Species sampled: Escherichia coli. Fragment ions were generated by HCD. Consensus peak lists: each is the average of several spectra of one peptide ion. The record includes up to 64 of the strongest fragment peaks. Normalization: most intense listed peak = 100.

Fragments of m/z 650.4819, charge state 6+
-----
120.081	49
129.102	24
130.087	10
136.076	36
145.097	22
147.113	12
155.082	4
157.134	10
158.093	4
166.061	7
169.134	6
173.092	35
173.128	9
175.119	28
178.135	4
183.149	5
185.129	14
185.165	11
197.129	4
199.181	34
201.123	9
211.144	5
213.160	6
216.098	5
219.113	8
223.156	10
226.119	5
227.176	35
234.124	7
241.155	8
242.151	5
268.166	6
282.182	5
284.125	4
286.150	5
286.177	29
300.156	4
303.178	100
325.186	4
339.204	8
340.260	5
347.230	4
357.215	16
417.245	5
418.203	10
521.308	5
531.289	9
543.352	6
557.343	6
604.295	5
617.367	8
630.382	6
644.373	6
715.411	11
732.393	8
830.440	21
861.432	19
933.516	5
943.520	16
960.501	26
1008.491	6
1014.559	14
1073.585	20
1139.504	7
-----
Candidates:
1. LHHIM(+15.99)LDIHHAC(+57.02)VEHGGEGEQTNYVQGANIAGFVK	60%
Peak labels:
ion	m/z
y1	147.113
y3 2+	197.129
y5	521.308
y1-H2O	129.102
y1-NH3	130.087
y6-NH3	617.367
y14-H2O 2+	732.393
y16-NH3 2+	861.432
b4-H2O 2+	242.151
a2	223.156
immonium F	120.081
immonium Y	136.076